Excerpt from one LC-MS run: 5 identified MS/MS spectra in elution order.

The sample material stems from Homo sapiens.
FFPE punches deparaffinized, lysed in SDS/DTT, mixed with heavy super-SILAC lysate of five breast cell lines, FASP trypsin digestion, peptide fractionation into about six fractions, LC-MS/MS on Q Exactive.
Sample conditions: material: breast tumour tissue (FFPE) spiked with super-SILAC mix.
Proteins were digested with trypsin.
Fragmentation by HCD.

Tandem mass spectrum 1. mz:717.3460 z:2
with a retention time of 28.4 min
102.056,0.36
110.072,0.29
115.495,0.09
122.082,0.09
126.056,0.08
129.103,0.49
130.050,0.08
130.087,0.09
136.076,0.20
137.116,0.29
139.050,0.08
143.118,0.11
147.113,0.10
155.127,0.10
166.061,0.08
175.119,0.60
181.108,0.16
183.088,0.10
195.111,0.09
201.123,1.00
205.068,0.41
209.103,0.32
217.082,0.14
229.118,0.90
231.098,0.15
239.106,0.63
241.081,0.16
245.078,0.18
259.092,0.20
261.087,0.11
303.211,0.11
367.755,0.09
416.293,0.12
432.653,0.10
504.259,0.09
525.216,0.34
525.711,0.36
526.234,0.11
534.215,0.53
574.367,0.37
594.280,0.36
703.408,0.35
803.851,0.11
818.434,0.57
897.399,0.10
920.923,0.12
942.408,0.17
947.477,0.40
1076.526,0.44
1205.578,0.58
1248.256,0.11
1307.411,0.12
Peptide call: VEEEEDESALKR
Estimated probability: 0.99
Lower-ranked matches: n/a
Error: +6.5 ppm | Neutral mass: 1432.677 Da | Stretches of unproven order: V1-E2, S8-A9
Explained peaks: 175.12: y1 +R | 303.21: y2 +K | 416.29: y3 +L | 574.37: y5 +SA | 703.41: y6 +E | 818.43: y7 +D | 947.48: y8 +E | 1076.53: y9 +E | 229.12: b2 +VE | 594.28: y10-H2O(2+) | 201.12: a2 | 217.08: ES internal | 231.10: EE-CO internal | 241.08: EE-H2O internal | 245.08: ED internal | 259.09: EE internal | 102.06: E immonium

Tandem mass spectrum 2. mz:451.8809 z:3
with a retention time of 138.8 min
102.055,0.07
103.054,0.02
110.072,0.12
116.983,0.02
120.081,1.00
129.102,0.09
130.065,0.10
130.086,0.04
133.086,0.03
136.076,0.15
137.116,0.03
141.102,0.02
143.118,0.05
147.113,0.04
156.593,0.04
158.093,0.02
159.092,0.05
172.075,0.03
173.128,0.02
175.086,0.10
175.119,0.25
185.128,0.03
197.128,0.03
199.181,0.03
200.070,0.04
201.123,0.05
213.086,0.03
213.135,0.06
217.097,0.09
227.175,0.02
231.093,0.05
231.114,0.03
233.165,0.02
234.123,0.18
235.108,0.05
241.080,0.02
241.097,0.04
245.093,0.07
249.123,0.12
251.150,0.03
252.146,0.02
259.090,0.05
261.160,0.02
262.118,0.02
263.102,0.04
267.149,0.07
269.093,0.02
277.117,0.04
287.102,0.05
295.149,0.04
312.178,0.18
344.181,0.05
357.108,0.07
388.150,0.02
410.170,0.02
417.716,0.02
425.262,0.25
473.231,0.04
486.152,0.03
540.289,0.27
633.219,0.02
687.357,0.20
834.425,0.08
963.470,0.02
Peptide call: NFEEFFN[+0.9840]LHR
Estimated probability: 0.99
Lower-ranked matches: n/a
Error: +4.4 ppm | Neutral mass: 1352.621 Da | Stretches of unproven order: N1-F2
Explained peaks: 175.12: y1 +R | 312.18: y2 +H | 156.59: y2(2+) | 425.26: y3 +L | 213.14: y3(2+) | 540.29: y4 +N[+0.9840] | 687.36: y5 +F | 344.18: y5(2+) | 834.43: y6 +F | 417.72: y6(2+) | 963.47: y7 +E | 262.12: b2 +NF | 158.09: y1-NH3 | 295.15: y2-NH3 | 473.23: y7-H2O(2+) | 245.09: b2-NH3 | 234.12: a2 | 235.11: FN[+0.9840]-CO internal | 249.12: FE-CO internal | 251.15: LH internal | 263.10: FN[+0.9840] internal | 277.12: FE internal | 410.17: FFN[+0.9840] internal | 102.06: E immonium | 110.07: H immonium | 120.08: F immonium

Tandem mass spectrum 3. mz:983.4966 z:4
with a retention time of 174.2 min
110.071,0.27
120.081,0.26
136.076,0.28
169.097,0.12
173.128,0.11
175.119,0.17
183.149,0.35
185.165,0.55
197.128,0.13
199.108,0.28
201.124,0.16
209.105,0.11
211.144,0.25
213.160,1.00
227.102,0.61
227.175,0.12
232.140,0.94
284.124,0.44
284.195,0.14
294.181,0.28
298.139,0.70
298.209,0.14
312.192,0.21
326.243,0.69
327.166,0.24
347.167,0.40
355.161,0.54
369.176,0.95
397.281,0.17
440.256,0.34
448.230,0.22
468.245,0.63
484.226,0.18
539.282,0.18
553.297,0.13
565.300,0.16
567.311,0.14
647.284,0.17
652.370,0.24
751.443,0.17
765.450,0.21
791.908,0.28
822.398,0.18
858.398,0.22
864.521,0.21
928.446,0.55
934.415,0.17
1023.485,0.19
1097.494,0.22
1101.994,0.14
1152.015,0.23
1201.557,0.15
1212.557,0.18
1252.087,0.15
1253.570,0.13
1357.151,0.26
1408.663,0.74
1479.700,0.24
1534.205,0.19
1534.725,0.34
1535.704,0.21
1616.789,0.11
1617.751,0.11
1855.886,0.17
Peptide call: VILAPEAAVPEGAPITVTC[+57.0215]ADPAAHAPTLYTWYHN[+0.9840]GR
Estimated probability: 0.99
Lower-ranked matches: n/a
Error: +4.1 ppm | Neutral mass: 3929.957 Da | Stretches of unproven order: V1-I2, P5-A8, P10-A13, P14-I15, T18-D21, P22-H25, P27-Y30, T31-W32
Explained peaks: 175.12: y1 +R | 232.14: y2 +G | 347.17: y3 +N[+0.9840] | 484.23: y4 +H | 647.28: y5 +Y | 934.42: y7 +TW | 1408.66: y11 | 1479.70: y12 +A | 1855.89: y16 | 928.45: y16(2+) | 1152.02: y20(2+) | 1201.56: y21(2+) +V | 1252.09: y22(2+) +T | 1357.15: y24(2+) +PI | 213.16: b2 +VI | 326.24: b3 +L | 397.28: b4 +A | 765.45: b8 | 864.52: b9 +V | 185.17: a2 | 169.10: AP internal | 173.13: TV-CO internal | 183.15: PI-CO internal | 197.13: VP internal | 199.11: PT internal | 201.12: TV internal | 209.11: AH internal | 211.14: PI internal | 227.10: PE internal | 227.18: IL internal | 284.12: PEG internal | 294.18: PIT-H2O internal | 298.14: APE internal | 312.19: PIT internal | 355.16: PEGA internal | 369.18: APEA internal | 448.23: PAAHA internal | 468.25: PEAAV internal | 565.30: PEAAVP internal | 110.07: H immonium | 136.08: Y immonium

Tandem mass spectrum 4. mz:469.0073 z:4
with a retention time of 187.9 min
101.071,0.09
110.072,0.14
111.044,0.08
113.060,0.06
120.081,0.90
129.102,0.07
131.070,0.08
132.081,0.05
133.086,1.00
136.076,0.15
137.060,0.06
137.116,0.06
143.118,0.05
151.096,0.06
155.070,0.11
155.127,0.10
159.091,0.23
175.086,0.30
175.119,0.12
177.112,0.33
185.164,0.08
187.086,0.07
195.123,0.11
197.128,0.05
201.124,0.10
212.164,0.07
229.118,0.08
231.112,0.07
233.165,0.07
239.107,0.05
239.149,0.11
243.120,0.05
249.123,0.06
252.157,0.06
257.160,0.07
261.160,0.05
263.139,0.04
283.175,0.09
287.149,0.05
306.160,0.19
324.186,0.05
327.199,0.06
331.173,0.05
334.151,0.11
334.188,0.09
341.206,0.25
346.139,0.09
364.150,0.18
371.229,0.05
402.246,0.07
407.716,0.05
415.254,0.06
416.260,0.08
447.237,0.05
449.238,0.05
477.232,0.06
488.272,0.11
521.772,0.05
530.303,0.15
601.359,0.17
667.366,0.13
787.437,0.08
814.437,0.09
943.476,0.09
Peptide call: FTDLLQLVEFHQLNR
Estimated probability: 0.99
Lower-ranked matches: n/a
Error: +5.7 ppm | Neutral mass: 1872.000 Da | Stretches of unproven order: F1-T2, L5-L7, L13-N14
Explained peaks: 175.12: y1 +R | 402.25: y3 +LN | 530.30: y4 +Q | 667.37: y5 +H | 334.19: y5(2+) | 814.44: y6 +F | 407.72: y6(2+) | 943.48: y7 +E | 521.77: y8(2+) +V | 249.12: b2 +FT | 364.15: b3 +D | 477.23: b4 +L | 231.11: b2-H2O | 346.14: b3-H2O | 449.24: a4 | 101.07: Q immonium | 110.07: H immonium | 120.08: F immonium

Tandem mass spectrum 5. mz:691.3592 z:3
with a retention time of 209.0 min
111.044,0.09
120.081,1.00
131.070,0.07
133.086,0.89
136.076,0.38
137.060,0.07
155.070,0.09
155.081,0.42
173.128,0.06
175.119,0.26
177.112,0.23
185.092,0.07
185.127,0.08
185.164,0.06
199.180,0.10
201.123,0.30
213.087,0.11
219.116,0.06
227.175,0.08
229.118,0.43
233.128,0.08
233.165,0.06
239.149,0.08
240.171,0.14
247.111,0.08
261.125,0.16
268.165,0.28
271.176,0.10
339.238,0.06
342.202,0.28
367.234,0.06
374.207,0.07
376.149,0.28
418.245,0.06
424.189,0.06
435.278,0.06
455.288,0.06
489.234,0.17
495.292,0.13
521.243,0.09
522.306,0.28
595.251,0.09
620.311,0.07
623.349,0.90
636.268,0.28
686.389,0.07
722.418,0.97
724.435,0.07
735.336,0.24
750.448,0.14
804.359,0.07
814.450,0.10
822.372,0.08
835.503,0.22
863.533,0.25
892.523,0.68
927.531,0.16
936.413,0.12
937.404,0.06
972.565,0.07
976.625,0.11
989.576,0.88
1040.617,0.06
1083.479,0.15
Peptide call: DPYIM[+15.9949]VSNFPGIVTSFIR
Estimated probability: 0.99
Lower-ranked matches: n/a
Error: +5.3 ppm | Neutral mass: 2071.056 Da | Stretches of unproven order: D1-P2, S15-I17
Explained peaks: 175.12: y1 +R | 522.31: y4 +SFI | 623.35: y5 +T | 722.42: y6 +V | 835.50: y7 +I | 892.52: y8 +G | 989.58: y9 +P | 495.29: y9(2+) | 213.09: b2 +DP | 376.15: b3 +Y | 489.23: b4 +I | 636.27: b5 +M[+15.9949] | 735.34: b6 +V | 822.37: b7 +S | 936.41: b8 +N | 1083.48: b9 +F | 271.18: y2-NH3 | 418.25: y3-NH3 | 804.36: b7-H2O | 185.09: a2 | 155.08: PG internal | 173.13: VT-CO internal | 201.12: VT internal | 219.12: M[+15.9949]V-CO internal | 233.13: PY-CO internal | 247.11: M[+15.9949]V internal | 261.13: PY internal | 268.17: PGI internal | 367.23: PGIV internal | 374.21: PYI internal | 424.19: YIM[+15.9949] internal | 521.24: PYIM[+15.9949] internal | 620.31: PYIM[+15.9949]V internal | 120.08: F immonium | 136.08: Y immonium